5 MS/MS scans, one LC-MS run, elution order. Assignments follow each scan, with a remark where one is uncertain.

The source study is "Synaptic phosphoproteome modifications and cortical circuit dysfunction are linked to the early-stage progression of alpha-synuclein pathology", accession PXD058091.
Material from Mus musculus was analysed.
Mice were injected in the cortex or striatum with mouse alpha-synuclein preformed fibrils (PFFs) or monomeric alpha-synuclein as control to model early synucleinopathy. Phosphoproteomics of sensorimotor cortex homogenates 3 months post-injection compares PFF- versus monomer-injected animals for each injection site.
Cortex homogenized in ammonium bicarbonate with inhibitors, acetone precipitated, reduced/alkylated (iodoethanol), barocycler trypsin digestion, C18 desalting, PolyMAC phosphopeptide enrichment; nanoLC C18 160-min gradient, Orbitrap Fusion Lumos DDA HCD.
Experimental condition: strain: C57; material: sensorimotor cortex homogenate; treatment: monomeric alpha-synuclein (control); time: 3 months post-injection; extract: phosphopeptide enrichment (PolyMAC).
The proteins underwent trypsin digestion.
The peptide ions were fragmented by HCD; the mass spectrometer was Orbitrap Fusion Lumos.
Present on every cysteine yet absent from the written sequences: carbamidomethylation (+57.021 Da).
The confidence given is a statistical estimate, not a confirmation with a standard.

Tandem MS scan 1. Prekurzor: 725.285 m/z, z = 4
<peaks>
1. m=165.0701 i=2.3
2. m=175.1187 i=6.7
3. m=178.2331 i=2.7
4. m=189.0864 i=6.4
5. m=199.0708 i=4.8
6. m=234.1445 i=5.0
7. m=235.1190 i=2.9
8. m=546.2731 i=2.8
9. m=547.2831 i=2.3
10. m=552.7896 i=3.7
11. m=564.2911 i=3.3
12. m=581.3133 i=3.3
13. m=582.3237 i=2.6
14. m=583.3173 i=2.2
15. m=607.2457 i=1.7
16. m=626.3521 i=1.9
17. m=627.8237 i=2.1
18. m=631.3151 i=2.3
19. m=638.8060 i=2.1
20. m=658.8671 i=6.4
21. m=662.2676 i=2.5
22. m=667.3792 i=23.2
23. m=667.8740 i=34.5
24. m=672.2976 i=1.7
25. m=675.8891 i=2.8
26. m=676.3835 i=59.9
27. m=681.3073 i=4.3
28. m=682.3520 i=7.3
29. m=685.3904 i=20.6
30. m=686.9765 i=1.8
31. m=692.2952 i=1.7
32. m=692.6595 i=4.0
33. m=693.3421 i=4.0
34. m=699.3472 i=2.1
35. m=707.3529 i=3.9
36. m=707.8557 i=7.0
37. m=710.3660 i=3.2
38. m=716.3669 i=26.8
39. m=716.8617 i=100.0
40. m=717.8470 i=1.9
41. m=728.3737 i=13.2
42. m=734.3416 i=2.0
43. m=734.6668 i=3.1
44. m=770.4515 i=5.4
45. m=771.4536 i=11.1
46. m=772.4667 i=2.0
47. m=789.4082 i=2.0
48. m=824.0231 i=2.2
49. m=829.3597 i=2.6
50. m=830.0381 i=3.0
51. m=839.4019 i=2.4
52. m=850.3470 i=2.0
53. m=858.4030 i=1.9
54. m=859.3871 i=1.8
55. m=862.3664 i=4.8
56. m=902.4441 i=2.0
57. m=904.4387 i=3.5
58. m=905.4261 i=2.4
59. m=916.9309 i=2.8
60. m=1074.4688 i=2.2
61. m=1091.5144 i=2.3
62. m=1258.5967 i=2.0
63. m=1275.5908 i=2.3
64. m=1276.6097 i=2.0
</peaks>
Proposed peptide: DT[Phospho]DSTGS[Phospho]PDRDGMQPSPHEPPYHSK
Confidence: very low
Alternatives: DT[Phospho]DSTGSPDRDGMQPS[Phospho]PHEPPYHSK, very low; DTDSTGS[Phospho]PDRDGMQPS[Phospho]PHEPPYHSK, very low; DTDS[Phospho]TGS[Phospho]PDRDGMQPSPHEPPYHSK, very low
Positional isomers that this scan does not fully resolve.
Peak annotations, assuming the first: 728.37 [y6]; 234.14 [y2]; 199.07 [b2-H3PO4]; 693.34 [y12-H2O²⁺]; 710.37 [y6-H2O]; 546.27 [y9²⁺]; 839.40 [y7-H2O]; 631.32 [y5]; 1091.51 [y9]; 1275.59 [y11]; 1258.60 [y11-NH3]

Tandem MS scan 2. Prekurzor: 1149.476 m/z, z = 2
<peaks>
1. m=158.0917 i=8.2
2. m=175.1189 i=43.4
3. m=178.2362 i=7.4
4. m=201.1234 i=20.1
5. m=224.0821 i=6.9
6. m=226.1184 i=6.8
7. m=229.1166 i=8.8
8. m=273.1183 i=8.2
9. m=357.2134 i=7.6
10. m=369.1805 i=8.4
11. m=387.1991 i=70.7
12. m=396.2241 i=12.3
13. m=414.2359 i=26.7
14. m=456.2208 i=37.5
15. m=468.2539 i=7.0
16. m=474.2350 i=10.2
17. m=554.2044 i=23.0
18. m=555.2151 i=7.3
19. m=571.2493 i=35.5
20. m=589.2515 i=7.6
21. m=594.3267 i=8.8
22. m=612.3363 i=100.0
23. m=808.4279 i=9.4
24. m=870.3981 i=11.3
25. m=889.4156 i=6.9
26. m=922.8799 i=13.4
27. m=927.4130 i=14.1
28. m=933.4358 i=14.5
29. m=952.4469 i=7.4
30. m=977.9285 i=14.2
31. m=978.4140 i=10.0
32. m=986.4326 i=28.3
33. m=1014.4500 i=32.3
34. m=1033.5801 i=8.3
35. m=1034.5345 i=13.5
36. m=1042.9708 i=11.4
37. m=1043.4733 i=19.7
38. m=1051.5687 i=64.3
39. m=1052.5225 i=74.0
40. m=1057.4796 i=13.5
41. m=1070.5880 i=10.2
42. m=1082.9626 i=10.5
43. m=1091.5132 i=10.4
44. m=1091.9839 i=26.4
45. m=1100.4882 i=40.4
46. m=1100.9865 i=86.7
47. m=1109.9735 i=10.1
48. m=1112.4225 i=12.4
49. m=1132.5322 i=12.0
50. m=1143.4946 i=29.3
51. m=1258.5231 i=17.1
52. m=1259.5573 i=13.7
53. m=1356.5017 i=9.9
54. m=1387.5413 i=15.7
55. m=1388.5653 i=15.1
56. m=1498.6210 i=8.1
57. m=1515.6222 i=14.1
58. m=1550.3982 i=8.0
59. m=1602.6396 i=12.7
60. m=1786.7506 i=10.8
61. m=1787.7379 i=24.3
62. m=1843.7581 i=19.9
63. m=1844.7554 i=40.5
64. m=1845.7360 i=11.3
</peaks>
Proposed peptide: DLKGPSSQEDESGGLEDS[Phospho]PDR
Confidence: high
Alternatives: none in contention
Chemical formula: C88H141N26O44P
Protein match: Band 4.1-like protein 1 (Epb41l1, Q9Z2H5)
Location: 660-680
Organism: Mus musculus
Peak annotations: 1100.99 [precursor-H3PO4²⁺ M+1]; 387.20 [y3]; 175.12 [y1]; 1844.76 [y18-H3PO4 M+1]; 1100.49 [precursor-H3PO4²⁺]; 456.22 [y4-H3PO4]; 571.25 [y5-H3PO4]; 1014.45 [y10-H3PO4]; 1143.49 [y11-H3PO4]; 986.43 [y19-H3PO4²⁺]; 414.24 [b4]; 554.20 [y4]; 201.12 [a2]; 1843.76 [y18-H3PO4]; 1043.47 [y20-H3PO4²⁺ M+1]; 1258.52 [y12-H3PO4]; 1387.54 [y13-H3PO4]; 927.41 [y9-H3PO4]; 1515.62 [y14-H3PO4]; 1057.48 [b10]; 1602.64 [y15-H3PO4]; 1112.42 [y10]; 396.22 [b4-H2O]; 1042.97 [y20-H3PO4²⁺]; 870.40 [y8-H3PO4]; 1786.75 [y17-H3PO4]; 1082.96 [y20-H2O²⁺]; 1356.50 [y12]; 229.12 [b2]; 273.12 [y2-NH3]; 158.09 [y1-NH3]; 357.21 [b3]

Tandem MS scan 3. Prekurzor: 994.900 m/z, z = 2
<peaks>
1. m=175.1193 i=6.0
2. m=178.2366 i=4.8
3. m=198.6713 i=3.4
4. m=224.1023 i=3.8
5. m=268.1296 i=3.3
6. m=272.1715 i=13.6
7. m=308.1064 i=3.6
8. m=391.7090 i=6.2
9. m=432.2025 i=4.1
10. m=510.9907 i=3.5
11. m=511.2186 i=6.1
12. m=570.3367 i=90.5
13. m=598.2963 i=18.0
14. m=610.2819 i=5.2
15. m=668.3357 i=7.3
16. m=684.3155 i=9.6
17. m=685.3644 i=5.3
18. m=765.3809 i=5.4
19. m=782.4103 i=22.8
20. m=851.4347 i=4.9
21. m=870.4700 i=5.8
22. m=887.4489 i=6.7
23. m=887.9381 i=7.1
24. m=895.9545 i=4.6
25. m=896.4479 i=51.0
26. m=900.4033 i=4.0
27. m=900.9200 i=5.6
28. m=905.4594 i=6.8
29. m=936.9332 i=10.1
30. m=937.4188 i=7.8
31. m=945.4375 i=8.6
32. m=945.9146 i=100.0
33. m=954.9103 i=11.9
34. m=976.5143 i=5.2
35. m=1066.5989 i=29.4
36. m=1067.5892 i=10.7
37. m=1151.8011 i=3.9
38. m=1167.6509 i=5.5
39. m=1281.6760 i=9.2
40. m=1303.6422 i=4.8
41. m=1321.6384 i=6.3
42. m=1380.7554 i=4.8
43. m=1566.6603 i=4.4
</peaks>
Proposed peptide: FCSEGDCAIS[Phospho]PPRCPR
Confidence: high
Alternatives: none in contention
Chemical formula: C77H122N25O29PS3
Protein match: PH and SEC7 domain-containing protein 1 (Psd, Q5DTT2)
Location: 8-23
Organism: Mus musculus
Peak annotations: 945.91 [precursor-H3PO4²⁺]; 782.41 [y6]; 598.30 [y10-H3PO4²⁺]; 272.17 [y2]; 684.32 [y12-H3PO4²⁺]; 668.34 [y5-NH3]; 175.12 [y1]; 765.38 [y6-NH3]; 851.43 [y7-H3PO4]; 432.20 [y3]; 308.11 [b2]

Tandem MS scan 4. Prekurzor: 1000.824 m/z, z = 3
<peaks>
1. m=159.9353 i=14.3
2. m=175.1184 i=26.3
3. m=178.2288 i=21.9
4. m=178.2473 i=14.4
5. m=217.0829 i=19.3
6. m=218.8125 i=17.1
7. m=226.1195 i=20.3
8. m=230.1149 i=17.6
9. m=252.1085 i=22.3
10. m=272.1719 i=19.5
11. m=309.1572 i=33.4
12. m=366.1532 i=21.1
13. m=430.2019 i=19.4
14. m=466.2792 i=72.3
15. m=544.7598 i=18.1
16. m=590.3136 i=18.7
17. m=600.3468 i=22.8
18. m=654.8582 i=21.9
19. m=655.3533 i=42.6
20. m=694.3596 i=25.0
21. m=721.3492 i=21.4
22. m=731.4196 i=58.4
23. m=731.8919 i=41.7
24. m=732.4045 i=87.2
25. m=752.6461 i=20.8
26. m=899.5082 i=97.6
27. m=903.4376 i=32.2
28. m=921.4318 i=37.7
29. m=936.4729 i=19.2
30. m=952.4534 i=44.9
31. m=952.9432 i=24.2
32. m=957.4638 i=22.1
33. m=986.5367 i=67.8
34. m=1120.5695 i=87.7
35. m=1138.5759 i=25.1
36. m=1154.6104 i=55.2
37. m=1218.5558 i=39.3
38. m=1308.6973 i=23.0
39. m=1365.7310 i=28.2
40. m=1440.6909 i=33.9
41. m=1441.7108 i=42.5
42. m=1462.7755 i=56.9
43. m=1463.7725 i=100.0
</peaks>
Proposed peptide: GGHNKISPS[Phospho]GPGGSGPAPGPGPASPAPPAPPPR
Confidence: low
Alternatives: GGHNKISPSGPGGS[Phospho]GPAPGPGPASPAPPAPPPR, very low; GGHNKIS[Phospho]PSGPGGSGPAPGPGPASPAPPAPPPR, very low
Positional isomers that this scan does not fully resolve.
Protein match: SH3 and multiple ankyrin repeat domains protein 3 (Shank3, Q4ACU6)
Location: 428-460
Organism: Mus musculus
Peak annotations, assuming the first: 1463.77 [y16 M+1]; 899.51 [y9]; 466.28 [y4]; 986.54 [y10]; 731.42 [y7]; 1462.78 [y16]; 1154.61 [y12]; 731.89 [y16²⁺]; 1440.69 [b17-H3PO4]; 309.16 [int PGPG]; 1365.73 [y15]; 175.12 [y1]; 694.36 [b7]; 1308.70 [y14]; 252.11 [b3]; 654.86 [y14²⁺]; 366.15 [b4]; 226.12 [int GPA]; 272.17 [y2]; 936.47 [y22-NH3²⁺]; 590.31 [b6-NH3]

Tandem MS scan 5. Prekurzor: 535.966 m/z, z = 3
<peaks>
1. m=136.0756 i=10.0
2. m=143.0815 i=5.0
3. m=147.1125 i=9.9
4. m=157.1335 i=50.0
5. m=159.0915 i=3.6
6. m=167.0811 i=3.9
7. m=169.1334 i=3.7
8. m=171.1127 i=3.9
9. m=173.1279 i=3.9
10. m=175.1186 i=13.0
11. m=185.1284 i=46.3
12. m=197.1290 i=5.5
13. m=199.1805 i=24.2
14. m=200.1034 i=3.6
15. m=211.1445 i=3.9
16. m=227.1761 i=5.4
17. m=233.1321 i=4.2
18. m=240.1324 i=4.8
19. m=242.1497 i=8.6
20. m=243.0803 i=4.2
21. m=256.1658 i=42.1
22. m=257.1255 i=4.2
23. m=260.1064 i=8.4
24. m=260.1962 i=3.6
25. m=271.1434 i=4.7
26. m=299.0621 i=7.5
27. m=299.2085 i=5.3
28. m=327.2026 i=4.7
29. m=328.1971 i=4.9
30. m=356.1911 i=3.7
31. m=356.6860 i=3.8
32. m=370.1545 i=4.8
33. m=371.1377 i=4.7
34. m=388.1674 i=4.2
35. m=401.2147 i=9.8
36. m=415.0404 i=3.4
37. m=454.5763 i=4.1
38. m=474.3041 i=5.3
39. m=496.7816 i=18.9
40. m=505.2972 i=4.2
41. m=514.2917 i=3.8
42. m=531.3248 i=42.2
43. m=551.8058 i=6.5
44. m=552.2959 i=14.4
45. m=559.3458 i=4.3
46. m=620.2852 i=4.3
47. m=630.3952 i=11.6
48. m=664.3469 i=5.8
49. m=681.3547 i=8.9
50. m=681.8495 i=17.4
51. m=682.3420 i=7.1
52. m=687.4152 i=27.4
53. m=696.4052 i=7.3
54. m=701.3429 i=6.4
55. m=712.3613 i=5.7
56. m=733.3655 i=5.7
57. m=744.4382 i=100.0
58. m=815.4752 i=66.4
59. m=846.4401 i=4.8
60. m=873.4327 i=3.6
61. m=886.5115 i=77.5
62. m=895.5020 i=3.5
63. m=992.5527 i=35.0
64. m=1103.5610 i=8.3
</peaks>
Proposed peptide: LLQMQPAQHGEIIK
Confidence: high
Alternatives: none in contention
Chemical formula: C71H120N20O20S
Protein match: AP-3 complex subunit beta-2 (Ap3b2, Q9JME5)
Location: 473-486
Organism: Mus musculus
Peak annotations: 992.55 [y9]; 199.18 [a2]; 496.78 [y9²⁺]; 681.85 [y12-NH3²⁺]; 552.30 [y10-NH3²⁺]; 147.11 [y1]; 681.35 [y12-H2O²⁺]; 696.41 [y6]; 551.81 [y10-H2O²⁺]; 227.18 [b2]; 559.35 [y5]; 260.20 [y2]; 895.50 [y8]